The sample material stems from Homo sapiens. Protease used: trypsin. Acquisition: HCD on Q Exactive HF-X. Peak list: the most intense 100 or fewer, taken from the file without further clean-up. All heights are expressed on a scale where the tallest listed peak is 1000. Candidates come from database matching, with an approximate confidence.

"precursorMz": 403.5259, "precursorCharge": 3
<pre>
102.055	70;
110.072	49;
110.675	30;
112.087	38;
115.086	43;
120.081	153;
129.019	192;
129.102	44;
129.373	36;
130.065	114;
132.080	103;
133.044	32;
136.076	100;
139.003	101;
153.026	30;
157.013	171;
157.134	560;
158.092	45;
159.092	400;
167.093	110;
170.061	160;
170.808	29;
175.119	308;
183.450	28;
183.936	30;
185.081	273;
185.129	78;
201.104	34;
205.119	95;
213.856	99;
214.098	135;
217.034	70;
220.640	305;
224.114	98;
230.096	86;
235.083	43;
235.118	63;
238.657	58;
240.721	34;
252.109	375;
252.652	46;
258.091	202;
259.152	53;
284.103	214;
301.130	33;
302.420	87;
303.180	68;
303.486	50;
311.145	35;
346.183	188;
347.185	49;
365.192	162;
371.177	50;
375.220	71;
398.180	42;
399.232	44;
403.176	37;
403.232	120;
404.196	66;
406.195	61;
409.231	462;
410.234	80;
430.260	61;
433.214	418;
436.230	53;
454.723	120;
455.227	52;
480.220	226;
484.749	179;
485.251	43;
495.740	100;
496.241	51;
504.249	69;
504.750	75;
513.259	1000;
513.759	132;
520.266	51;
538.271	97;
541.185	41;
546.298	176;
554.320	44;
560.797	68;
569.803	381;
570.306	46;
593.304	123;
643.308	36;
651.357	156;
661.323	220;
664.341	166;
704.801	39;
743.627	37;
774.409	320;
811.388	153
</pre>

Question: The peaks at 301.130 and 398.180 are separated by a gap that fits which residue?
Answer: Difference 97.050, in line with proline (P) (residue mass 97.053).

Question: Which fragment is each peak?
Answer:
y1 +R 175.119
y3 +PH 409.231
y3++ 205.119
y4 +E 538.271
y5 +L 651.357
y6 +C(cam) 811.388
y6++ 406.195
y7++ +P 454.723
y7+++ 303.486
b2 +WN 301.130
b3 +P 398.180
y1-NH3 158.092
y4-H2O 520.266
b2-NH3 284.103
b4-NH3 541.185
int. PC(cam)L 371.177
imm(E) 102.055
imm(H) 110.072
imm(R-NH3) 112.087
imm(C(cam)) 133.044
imm(W) 159.092
y3 13C 410.234
y7++ 13C 455.227

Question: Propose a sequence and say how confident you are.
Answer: WNPC(cam)LEPHR
Certainty: very high, 99%
Next best: none